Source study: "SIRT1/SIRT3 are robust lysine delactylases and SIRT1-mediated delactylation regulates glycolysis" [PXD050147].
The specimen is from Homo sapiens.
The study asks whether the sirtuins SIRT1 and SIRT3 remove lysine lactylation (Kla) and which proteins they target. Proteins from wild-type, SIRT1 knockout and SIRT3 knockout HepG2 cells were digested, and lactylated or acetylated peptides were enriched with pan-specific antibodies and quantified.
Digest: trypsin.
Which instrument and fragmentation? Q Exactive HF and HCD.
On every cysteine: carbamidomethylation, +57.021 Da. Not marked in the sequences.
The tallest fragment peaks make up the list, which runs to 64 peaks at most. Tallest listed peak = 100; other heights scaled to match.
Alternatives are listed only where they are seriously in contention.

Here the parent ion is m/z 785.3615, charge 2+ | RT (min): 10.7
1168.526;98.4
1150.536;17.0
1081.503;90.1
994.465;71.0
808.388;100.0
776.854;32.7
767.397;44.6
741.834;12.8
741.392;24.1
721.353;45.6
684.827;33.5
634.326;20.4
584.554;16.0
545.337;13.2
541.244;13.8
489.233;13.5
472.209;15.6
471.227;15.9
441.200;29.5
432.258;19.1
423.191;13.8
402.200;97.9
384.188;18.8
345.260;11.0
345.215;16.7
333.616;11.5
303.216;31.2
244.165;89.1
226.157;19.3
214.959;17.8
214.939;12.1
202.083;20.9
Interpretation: SNK[Lactyl]SSWSSSDEKR
Reliability: 0.75
Other candidates: another sequence or form (prob. 0.25)
Ion assignments: 808.39 (y7+) | 1168.53 (y10+) | 402.20 (b3+) | 1081.50 (y9+) | 994.47 (y8+) | 721.35 (y6+) | 684.83 (y11++) | 776.85 (prec-NH3++) | 303.22 (y2+) | 202.08 (b2+) | 634.33 (y5+) | 432.26 (y3+) | 384.19 (b3-H2O+) | 471.23 (b4-H2O+) | 472.21 (b4-NH3+) | 541.24 (y9++) | 489.23 (b4+)